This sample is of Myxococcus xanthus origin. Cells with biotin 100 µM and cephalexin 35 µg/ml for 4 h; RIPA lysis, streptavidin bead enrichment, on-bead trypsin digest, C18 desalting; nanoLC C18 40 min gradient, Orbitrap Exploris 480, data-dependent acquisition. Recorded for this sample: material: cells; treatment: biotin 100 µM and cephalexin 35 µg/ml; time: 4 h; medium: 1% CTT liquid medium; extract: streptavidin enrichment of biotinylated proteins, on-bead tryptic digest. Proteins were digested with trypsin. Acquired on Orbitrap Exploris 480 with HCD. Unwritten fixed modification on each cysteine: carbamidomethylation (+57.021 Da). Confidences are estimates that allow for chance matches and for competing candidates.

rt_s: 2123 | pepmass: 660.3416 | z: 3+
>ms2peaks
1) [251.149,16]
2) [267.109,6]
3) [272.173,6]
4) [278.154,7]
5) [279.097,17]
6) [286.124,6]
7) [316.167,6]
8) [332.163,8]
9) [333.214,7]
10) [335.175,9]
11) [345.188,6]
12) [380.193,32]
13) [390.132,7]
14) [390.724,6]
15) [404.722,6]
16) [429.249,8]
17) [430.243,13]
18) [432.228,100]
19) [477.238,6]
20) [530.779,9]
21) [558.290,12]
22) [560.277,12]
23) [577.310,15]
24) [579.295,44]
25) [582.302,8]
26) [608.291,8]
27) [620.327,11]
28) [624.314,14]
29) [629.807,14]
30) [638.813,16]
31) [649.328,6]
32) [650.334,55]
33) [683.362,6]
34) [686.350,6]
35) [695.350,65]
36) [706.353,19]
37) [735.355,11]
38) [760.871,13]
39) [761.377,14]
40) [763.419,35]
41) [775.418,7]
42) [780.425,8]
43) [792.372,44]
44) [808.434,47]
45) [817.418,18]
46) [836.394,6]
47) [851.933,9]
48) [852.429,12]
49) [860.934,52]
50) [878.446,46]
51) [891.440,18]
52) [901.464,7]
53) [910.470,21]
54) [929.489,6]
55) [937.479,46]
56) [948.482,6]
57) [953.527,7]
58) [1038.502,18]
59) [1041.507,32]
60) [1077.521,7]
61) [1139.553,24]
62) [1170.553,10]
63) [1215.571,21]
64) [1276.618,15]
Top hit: YAEILGVGVEELEFGTPR
Conf.: 98%
PTMs: none; Formula: C90H139N21O29; Monoisotopic mass: 1978.0048 Da; Explained intensity: 17%; Bond coverage: 9 of 17; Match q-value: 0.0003; Neutral mass: 1978.003 Da
Peak identities: y(2) +PR = 272.173 | y(4) +GT = 430.243 | y(5) +F = 577.310 | y(6) +E = 706.353 | y(8) +EL = 948.482 | y(9) +E = 1077.521 | y(13)++ = 695.350 | y(15)++ +IL = 808.434 | b(4) = 477.238 | y(5)-NH3 = 560.277 | y(13)-H2O++ = 686.350
Probably co-isolated: IHEPFALEYDLAFPGMK [z=3] - b(2) = 251.149 | y(2) = 278.154 | y(3) = 335.175 | b(3) = 380.193 | y(4) = 432.228 | y(5) = 579.295 | b(5) = 624.314 | y(6) = 650.334 | y(7) = 763.419 | y(8) = 878.446 | b(8) = 937.479 | y(9) = 1041.507 | y(10) = 1170.553 | b(10) = 1215.571